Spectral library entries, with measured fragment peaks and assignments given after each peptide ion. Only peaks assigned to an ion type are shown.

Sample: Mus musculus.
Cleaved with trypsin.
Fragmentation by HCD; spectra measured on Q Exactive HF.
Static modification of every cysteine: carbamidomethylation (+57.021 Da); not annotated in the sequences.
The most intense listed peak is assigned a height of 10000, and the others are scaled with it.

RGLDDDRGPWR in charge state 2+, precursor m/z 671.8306
(129.1128,264) a1;
(157.1080,1799) y1-H2O;
(158.0918,579) y1-NH3;
(175.1183,4315) y1;
(197.1026,534) b2-NH3;
(327.2113,298) b3;
(336.1911,268) y5(2+);
(393.7031,284) y6(2+);
(442.2390,5372) b4;
(458.2505,659) y3;
(498.2469,594) y4-NH3;
(515.2702,3297) y4;
(539.2561,911) b5-H2O;
(540.2444,734) b5-NH3;
(557.2654,4157) b5;
(575.7745,1069) b10-H2O(2+);
(584.7769,3030) b10(2+);
(593.7814,8014) y10(2+);
(662.8258,7291) p-H2O(2+);
(663.3219,10000) p-NH3(2+);
(768.3833,831) y6-H2O;
(769.3696,1586) y6-NH3;
(786.3931,2322) y6;
(868.3808,314) b8-NH3;
(883.4099,694) y7-H2O;
(884.3943,972) y7-NH3;
(901.4308,1061) y7;
(1151.5273,270) b10-NH3
Estimated probability: 99%

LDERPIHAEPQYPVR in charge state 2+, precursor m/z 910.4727
(175.1180,2848) y1;
(354.2148,944) y3-NH3;
(371.2370,405) y3;
(514.2634,1112) b4;
(548.2789,490) internal PIHAE;
(725.3572,453) b12(2+);
(731.8908,1115) y12(2+);
(759.4143,3347) y6;
(796.4168,10000) y13(2+);
(823.4163,443) b14(2+);
(901.9672,1793) p-NH3(2+);
(959.4908,543) y8;
(1061.5350,1308) b9;
(1306.6919,2063) y11
Estimated probability: 98%

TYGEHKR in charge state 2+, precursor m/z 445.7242
(136.0750,3181) imm. Y;
(158.0917,777) y1-NH3;
(175.1184,4731) y1;
(237.1220,9828) a2;
(265.1180,511) b2;
(266.1603,660) internal HK;
(276.1538,231) y4-H2O(2+);
(286.1865,374) y2-NH3;
(303.2125,895) y2;
(306.1180,293) internal GEH-H2O;
(313.6709,1738) y5(2+);
(322.1394,257) b3;
(324.1295,503) internal GEH;
(386.6902,292) y6-NH3(2+);
(395.2037,1816) y6(2+);
(423.2497,382) y3-NH3;
(436.7164,338) p-H2O(2+);
(440.2710,2241) y3;
(452.2258,412) internal GEHK;
(569.3136,864) y4;
(608.3224,223) y5-H2O;
(609.3088,999) y5-NH3;
(626.3348,10000) y5;
(789.3979,1217) y6
Estimated probability: 99%

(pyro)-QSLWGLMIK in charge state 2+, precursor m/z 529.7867
(129.1018,1935) y1-H2O;
(130.0859,1941) y1-NH3;
(143.1174,490) internal GL-CO;
(147.1121,2905) y1;
(159.0911,10000) imm. W;
(171.0762,182) a2;
(171.1126,736) internal GL;
(173.1279,534) internal SL-CO;
(183.1126,125) internal SL-H2O;
(201.1235,219) internal SL;
(217.1361,837) internal LM-CO;
(242.1857,182) y2-H2O;
(244.1088,253) internal WG;
(245.1304,243) internal LM;
(260.1963,2079) y2;
(272.1742,193) internal LW-CO;
(300.1694,510) internal LW;
(302.1522,2257) internal GLM;
(357.1915,590) internal LWG;
(365.7007,231) y6-NH3(2+);
(391.2358,1525) y3;
(470.2369,660) a4;
(488.2292,223) internal WGLM;
(498.2343,1215) b4;
(504.3156,272) y4;
(555.2549,1049) b5;
(561.3411,3860) y5;
(747.4248,1233) y6
Estimated probability: 99%

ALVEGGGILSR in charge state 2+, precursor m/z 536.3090
(157.1331,10000) a2;
(158.0922,1571) y1-NH3;
(175.1184,4241) y1;
(185.1280,8580) b2;
(228.1335,1371) internal GGI;
(245.1255,792) y2-NH3;
(262.1504,961) y2;
(284.1957,1246) b3;
(285.1563,617) internal GGGI;
(358.2101,717) y3-NH3;
(375.2344,970) y3;
(545.3384,755) y5;
(602.3642,1612) y6;
(659.3811,8764) y7;
(770.4194,1398) y8-H2O;
(788.4230,9218) y8;
(887.4886,4905) y9
Estimated probability: 99%

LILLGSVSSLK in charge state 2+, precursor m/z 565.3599
(129.1017,2871) y1-H2O;
(130.0856,817) y1-NH3;
(147.1120,1854) y1;
(199.1796,10000) a2;
(227.1744,5913) b2;
(260.1937,312) y2;
(340.2580,994) b3;
(347.2280,478) y3;
(434.2593,1041) y4;
(677.3787,3857) y7;
(790.4637,2163) y8;
(886.5208,366) y9-NH3;
(903.5450,4058) y9
Estimated probability: 99%